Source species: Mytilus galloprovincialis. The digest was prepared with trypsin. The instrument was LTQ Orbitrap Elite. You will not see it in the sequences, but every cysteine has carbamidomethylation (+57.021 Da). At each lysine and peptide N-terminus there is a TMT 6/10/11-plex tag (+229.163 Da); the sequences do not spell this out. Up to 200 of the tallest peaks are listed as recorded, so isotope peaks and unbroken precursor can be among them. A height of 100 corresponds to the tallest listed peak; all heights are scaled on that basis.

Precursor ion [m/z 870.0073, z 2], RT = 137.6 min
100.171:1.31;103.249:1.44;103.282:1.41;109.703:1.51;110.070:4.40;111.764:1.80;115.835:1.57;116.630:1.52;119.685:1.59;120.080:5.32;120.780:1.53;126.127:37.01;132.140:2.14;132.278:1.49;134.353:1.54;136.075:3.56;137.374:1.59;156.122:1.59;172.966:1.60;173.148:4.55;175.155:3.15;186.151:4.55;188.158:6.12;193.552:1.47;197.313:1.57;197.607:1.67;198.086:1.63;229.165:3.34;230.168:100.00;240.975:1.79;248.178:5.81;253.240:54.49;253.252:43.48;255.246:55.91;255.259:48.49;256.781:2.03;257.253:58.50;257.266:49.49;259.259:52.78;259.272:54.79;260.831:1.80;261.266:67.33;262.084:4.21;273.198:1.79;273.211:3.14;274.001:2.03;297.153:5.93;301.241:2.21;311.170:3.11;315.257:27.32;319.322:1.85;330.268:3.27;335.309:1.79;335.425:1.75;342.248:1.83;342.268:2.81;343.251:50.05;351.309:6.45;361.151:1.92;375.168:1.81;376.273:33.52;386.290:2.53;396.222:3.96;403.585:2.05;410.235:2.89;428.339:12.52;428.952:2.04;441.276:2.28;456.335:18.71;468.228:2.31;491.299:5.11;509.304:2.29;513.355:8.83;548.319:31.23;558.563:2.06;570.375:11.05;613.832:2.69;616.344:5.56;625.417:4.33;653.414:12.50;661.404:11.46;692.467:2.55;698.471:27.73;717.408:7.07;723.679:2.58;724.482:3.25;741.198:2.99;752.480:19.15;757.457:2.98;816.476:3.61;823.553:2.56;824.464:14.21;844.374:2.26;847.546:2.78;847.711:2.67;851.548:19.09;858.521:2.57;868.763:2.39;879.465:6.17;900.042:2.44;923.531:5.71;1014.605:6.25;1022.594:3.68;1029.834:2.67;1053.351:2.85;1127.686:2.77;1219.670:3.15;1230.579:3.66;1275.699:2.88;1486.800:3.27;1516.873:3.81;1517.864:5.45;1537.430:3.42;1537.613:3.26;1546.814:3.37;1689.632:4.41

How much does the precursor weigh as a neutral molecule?
The neutral mass is 1738.000 Da, from (m/z − 1.00728) × 2.

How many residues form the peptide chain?
Number of residues: 12.

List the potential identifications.
1. LIGGM(ox)VVYIGDK (confidence 99%)

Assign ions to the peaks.
m/z 230.168: tag ion
m/z 343.251: b1+
m/z 126.127: reporter
m/z 376.273: y1+
m/z 548.319: y3+
m/z 315.257: a1+
m/z 752.480: b6-CH4SO+
m/z 851.548: b7-CH4SO+
m/z 456.335: b2+
m/z 824.464: y5+
m/z 428.339: a2+
m/z 653.414: b5-CH4SO+
m/z 661.404: y4+
m/z 570.375: b4+
m/z 513.355: b3+
m/z 717.408: b5+
m/z 1014.605: b8-CH4SO+
m/z 923.531: y6+
m/z 491.299: y2+
m/z 262.084: internal GGM(ox)
m/z 1022.594: y7+
m/z 816.476: b6+
m/z 136.075: Y immonium
m/z 1219.670: y10-CH4SO+
m/z 1127.686: b9-CH4SO+
m/z 613.832: y9++
m/z 361.151: internal GGM(ox)V
m/z 375.168: internal IGGM(ox)

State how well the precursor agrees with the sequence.
Calculated m/z 870.0125 implies an error of -6.0 ppm.

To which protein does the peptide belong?
Oligomycin sensitivity conferral protein (MGAL_10B052237, A0A8B6F8A8), residues 177 to 188.

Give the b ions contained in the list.
b1, b2, b3, b4, b5 and b6.